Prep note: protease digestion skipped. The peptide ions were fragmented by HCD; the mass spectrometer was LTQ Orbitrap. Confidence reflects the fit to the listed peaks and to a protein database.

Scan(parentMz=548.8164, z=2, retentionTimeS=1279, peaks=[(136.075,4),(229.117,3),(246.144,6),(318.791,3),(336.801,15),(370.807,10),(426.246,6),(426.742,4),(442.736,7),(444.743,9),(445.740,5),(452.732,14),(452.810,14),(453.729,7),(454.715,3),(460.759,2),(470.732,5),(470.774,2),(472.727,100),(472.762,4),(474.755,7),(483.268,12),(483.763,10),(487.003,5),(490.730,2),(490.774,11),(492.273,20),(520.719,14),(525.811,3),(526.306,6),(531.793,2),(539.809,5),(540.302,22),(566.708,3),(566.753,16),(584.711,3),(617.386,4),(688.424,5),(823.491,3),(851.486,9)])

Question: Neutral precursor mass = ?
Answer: 1095.618 Da, the result of (m/z minus 1.00728) times 2.

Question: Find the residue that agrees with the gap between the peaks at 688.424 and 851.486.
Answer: With a residue mass of 163.063, tyrosine (Y) matches the gap of 163.062.

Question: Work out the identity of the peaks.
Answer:
  540.30 precursor-NH3²⁺
  483.27 b8²⁺
  851.49 b7
  474.76 b8-NH3²⁺
  426.25 b7²⁺
  246.14 y2
  539.81 precursor-H2O²⁺
  688.42 b6
  617.39 b5
  136.08 immonium Y
  229.12 y2-NH3
  823.49 a7

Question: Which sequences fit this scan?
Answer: KRFGKAYNL [0.99]

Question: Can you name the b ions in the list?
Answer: b5, b6, b7 and b8.

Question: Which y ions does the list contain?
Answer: y2.

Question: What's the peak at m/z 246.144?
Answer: Peak m/z 246.144 -> y2: the last 2 residues (NL), charge 1+.

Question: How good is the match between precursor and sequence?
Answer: Referenced to the computed m/z of 548.8167, the error is -0.6 ppm.